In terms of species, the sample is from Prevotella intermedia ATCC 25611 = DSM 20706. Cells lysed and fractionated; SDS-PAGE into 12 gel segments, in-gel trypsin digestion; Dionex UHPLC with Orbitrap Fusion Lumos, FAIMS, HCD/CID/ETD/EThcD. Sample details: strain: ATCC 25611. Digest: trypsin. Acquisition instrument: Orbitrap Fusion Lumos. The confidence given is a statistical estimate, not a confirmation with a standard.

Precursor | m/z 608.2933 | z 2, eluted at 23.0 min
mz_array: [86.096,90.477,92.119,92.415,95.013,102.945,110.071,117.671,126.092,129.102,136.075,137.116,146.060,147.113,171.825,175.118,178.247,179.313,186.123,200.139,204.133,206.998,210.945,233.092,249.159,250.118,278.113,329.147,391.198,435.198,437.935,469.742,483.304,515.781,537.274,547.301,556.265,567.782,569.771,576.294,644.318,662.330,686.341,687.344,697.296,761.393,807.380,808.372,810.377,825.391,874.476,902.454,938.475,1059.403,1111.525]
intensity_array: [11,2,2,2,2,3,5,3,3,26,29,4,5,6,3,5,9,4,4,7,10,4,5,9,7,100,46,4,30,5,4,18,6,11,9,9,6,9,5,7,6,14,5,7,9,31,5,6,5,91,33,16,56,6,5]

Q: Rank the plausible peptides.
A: {"NYIYDRPM[Oxidation]K": "99%"}

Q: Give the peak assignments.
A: 86.10 is imm. L/I | 129.10 is y_1-H2O | 136.08 is imm. Y | 147.11 is y_1 | 250.12 is a_2 | 278.11 is b_2 | 391.20 is b_3 | 435.20 is internal-YDR | 469.74 is y_7++ | 483.30 is y_4-CH4SO | 547.30 is y_4 | 576.29 is parent-CH4SO++ | 644.32 is y_5-H2O | 662.33 is y_5 | 761.39 is y_6-CH4SO | 807.38 is b_6-H2O | 825.39 is b_6 | 874.48 is y_7-CH4SO | 938.48 is y_7

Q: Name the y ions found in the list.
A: y1, y4, y5 and y7.

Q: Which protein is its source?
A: TonB-dependent receptor (CTM50_08075, A0A2D3NC41), residues 530 to 538; the same sequence is also encoded elsewhere (other genes: 12).

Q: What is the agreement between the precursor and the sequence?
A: The theoretical value, m/z 608.2950, yields a relative error of -2.8 ppm.

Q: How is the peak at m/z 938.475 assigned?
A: Assignment for m/z 938.475: y_7, i.e. the last 7 residues (IYDRPMK), charge 1+.